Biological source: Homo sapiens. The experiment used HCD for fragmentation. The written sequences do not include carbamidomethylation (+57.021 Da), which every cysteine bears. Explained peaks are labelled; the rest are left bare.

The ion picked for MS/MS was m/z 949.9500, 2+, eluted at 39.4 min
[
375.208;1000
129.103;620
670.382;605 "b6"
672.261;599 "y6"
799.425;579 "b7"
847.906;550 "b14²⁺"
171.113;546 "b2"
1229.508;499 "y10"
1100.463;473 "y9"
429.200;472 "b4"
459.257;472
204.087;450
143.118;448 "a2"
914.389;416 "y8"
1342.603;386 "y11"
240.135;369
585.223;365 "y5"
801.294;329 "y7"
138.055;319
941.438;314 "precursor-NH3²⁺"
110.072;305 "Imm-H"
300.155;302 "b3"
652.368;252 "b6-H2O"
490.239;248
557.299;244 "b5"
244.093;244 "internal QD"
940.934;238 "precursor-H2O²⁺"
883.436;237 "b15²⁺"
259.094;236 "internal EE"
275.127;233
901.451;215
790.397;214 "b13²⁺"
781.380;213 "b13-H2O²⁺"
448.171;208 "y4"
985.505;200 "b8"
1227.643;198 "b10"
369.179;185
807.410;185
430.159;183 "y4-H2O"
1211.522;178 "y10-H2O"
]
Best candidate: AVEEKIEWLESHQDAD 99%
Theoretical neutral mass: 1897.8694 Da | Error: +8.5 ppm | Bonds covered: 14 of 15 | Species: Homo sapiens | Residues whose order the peaks leave open: A1-V2